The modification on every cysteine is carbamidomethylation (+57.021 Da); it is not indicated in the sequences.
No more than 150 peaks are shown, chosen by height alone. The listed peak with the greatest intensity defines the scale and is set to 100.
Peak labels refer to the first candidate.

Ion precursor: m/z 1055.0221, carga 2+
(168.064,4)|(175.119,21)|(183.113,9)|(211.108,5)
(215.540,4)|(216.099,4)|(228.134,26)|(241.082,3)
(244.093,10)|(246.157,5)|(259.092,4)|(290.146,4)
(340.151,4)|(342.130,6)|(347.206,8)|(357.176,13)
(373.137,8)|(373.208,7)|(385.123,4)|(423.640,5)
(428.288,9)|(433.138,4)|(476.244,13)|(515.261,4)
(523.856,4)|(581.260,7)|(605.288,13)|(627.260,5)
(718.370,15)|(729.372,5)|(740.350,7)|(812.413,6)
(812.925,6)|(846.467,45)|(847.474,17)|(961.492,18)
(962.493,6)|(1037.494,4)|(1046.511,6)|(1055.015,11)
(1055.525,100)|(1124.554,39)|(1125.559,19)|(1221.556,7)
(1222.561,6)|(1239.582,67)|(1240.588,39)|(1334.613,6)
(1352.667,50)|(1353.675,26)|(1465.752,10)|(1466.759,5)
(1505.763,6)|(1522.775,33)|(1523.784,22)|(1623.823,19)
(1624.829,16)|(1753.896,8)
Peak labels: 175.119 (y1), 211.108 (b2-NH3), 216.099 (int NE-CO), 228.134 (b2), 241.082 (int EE-H2O), 244.093 (int NE), 246.157 (y2), 259.092 (int EE), 340.151 (b3-NH3), 347.206 (y3), 357.176 (b3), 373.137 (int NEE), 476.244 (y4), 605.288 (y5), 627.260 (b6-NH3), 718.370 (y6), 740.350 (b7-NH3), 812.413 (y14^2+), 846.467 (y7), 847.474 (y7 iso1), 961.492 (y8), 962.493 (y8 iso1), 1046.511 (p-NH3^2+), 1055.015 (p^2+), 1124.554 (y9), 1125.559 (y9 iso1), 1239.582 (y10), 1240.588 (y10 iso1), 1352.667 (y11), 1353.675 (y11 iso1), 1465.752 (y12), 1466.759 (y12 iso1), 1522.775 (y13), 1523.784 (y13 iso1), 1623.823 (y14), 1624.829 (y14 iso1)
Possible peptides: {"LNEETGLIDYDKLEETAR": "confident"}
Modified residues: none | Theoretical neutral mass: 2108.0273 Da | Mass error: +1.1 ppm | Share of listed intensity explained: 74% | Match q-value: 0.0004

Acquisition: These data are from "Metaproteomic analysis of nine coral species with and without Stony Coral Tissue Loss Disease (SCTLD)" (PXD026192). Sample details: organism: Meandrina meandrites; material: coral nubbin (tissue with skeleton). The protein sample was treated with trypsin for digestion. Source instrument: Orbitrap Fusion Lumos.